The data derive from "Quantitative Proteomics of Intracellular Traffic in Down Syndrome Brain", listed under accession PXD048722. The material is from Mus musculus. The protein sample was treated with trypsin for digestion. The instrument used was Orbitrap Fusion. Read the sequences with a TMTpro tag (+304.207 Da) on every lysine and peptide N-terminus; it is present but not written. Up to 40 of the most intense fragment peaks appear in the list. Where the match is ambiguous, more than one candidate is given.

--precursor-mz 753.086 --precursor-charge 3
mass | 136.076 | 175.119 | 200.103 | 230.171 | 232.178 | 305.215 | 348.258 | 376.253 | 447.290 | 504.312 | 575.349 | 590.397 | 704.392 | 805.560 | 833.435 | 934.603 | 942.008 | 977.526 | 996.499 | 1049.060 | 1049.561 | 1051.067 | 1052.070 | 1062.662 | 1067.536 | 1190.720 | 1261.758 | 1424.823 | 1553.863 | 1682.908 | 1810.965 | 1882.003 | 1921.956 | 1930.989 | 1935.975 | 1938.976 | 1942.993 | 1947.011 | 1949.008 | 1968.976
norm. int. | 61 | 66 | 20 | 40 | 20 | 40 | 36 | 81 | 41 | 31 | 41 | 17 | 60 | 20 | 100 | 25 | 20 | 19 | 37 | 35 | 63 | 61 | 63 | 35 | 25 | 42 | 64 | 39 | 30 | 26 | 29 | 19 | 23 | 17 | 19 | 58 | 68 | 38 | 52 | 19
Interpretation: AAGAEEYAQQEVVKR
Est. probability: 0.99
PTMs: only the fixed ones; Chemical formula: C86[13C]14H163N23[15N]4O31; Calculated monoisotopic mass: 2256.2359 Da; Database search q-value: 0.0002; Organism: Mus musculus; Precursor neutral mass: 2256.236 Da
What each peak is: 175.119 (y1) | 805.560 (y4) | 934.603 (y5) | 1062.662 (y6) | 1190.720 (y7) | 1261.758 (y8) | 1424.823 (y9) | 1553.863 (y10) | 1682.908 (y11) | 1810.965 (y13) | 1882.003 (y14) | 376.253 (b1) | 447.290 (b2) | 504.312 (b3) | 575.349 (b4) | 704.392 (b5) | 833.435 (b6) | 996.499 (b7) | 1067.536 (b8) | 590.397 (y2-NH3) | 348.258 (a1) | 200.103 (internal AQ) | 136.076 (Y immonium) | 305.215 (cleaved tag)